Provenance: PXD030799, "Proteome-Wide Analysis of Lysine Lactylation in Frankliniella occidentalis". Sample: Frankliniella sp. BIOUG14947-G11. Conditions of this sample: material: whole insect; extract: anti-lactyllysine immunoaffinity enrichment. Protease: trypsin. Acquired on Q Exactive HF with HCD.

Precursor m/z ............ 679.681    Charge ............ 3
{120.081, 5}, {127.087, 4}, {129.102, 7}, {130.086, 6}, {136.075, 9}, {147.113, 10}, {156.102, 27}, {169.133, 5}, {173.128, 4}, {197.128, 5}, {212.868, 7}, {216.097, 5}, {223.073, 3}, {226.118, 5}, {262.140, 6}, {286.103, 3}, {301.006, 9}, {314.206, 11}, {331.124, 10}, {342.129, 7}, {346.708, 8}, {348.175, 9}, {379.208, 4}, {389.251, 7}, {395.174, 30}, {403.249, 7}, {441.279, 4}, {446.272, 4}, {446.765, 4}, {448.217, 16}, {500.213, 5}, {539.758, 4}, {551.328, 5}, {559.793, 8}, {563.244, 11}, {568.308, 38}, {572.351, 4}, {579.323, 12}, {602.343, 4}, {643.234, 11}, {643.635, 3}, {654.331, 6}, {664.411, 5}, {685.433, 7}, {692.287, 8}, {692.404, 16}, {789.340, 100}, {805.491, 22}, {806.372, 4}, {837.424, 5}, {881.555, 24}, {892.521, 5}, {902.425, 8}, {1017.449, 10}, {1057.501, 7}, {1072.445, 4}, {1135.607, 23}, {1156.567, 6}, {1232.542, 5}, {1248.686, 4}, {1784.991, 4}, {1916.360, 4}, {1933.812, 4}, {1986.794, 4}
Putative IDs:
1. LK[Lactyl]QHLLSQDLPEDWDK (confidence 0.85)
PTMs: lactylation on K2 | Formula: C91H141N23O30 | Calculated mass: 2036.0215 Da | Share of listed intensity explained: 67% | Cleavages seen: 13 of 15 | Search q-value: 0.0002 | Order taken from the database: L1-K2, Q3-H4
Ions assigned: 789.340 y6, 568.308 b9 2+, 395.174 y6 2+, 1135.607 b9, 805.491 b6, 692.404 b5, 448.217 y3, 579.323 b4, 314.206 b2, 563.244 y4, 643.234 internal PEDWD, 331.124 internal SQD, 1017.449 y8, 147.113 y1, 346.708 b5 2+, 902.425 y7, 559.793 b9-NH3 2+, 692.287 y5, 342.129 internal PED, 129.102 y1-H2O, 403.249 b6 2+, 130.086 y1-NH3, 262.140 y2, 1232.542 y10, 664.411 a5, 892.521 b7, 216.097 y3-NH3 2+, 551.328 a4, 1248.686 b10, 446.765 b7 2+, 379.208 internal QHL